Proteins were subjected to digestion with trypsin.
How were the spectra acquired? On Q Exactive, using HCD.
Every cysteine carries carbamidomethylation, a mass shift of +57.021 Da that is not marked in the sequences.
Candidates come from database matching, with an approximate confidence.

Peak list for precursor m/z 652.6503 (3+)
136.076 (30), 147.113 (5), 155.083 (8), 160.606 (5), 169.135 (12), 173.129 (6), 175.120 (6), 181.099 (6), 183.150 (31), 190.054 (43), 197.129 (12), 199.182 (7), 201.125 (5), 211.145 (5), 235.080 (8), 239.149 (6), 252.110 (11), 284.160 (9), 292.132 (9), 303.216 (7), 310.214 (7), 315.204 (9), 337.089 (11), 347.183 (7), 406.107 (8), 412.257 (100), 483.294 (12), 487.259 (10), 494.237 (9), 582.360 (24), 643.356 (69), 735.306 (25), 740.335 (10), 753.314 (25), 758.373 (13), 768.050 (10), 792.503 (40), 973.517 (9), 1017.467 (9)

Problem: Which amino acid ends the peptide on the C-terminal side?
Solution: It is lysine (K).

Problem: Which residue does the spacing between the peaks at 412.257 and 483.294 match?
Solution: The difference is 71.037, which corresponds to alanine (A), residue mass 71.037.

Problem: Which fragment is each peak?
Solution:
mz,ion
147.113,y1
315.204,y3
412.257,y4
483.294,y5
582.360,y6
792.503,y8
190.054,b1
337.089,b2
201.125,y2-NH3
406.107,b3-H2O
183.150,internal-PI-CO
211.145,internal-PI
292.132,internal-YQ
310.214,internal-PIV
136.076,imm Y

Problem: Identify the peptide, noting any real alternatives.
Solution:
1. (ac)-M(ox)M(ox)SYGYQQTPIVAPPAK [99%]

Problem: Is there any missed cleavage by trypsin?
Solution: Zero missed sites.

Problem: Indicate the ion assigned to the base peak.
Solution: That's y4 at m/z 412.257, in other words the last 4 residues (PPAK), charge 1+.

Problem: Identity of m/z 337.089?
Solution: Assignment for m/z 337.089: b2, i.e. the first 2 residues (MM), charge 1+.